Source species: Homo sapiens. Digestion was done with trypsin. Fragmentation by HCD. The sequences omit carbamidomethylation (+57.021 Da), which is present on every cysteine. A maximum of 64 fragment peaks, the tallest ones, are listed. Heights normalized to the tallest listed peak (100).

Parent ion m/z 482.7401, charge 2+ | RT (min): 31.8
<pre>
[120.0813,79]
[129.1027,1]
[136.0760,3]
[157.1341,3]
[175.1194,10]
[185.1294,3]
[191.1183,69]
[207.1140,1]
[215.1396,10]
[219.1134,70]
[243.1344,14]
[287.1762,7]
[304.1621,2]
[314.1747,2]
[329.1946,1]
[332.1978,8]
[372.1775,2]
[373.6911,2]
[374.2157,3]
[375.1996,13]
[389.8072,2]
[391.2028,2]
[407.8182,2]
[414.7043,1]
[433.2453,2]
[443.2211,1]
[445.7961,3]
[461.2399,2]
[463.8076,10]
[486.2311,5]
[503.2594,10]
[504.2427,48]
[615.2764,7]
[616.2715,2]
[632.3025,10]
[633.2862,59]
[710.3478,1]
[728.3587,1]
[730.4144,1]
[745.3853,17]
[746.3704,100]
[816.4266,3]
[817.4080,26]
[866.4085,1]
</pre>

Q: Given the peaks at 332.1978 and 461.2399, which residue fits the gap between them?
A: Between the peaks lies a gap of 129.0421, matching glutamate (E), for which the residue mass is 129.0426.

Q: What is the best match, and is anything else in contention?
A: FALEEAQ(deam)R
ID confidence: 99%
Other contenders: none

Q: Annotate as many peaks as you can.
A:
y1 175.1194
y2 304.1621
y3 375.1996
y4 504.2427
y5 633.2862
y6 746.3704
y6(2+) 373.6911
y7 817.4080
b2 219.1134
b3 332.1978
b4 461.2399
y4-H2O 486.2311
y5-H2O 615.2764
y6-H2O 728.3587
a2 191.1183
a4 433.2453
AL-CO internal 157.1341
AL internal 185.1294
LE-CO internal 215.1396
LE internal 243.1344
ALE internal 314.1747
LEE internal 372.1775
imm. F 120.0813

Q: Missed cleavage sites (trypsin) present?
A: None were missed.

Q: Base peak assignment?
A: Peak at m/z 746.3704, assigned y6: the last 6 residues (LEEAQR), charge 1+.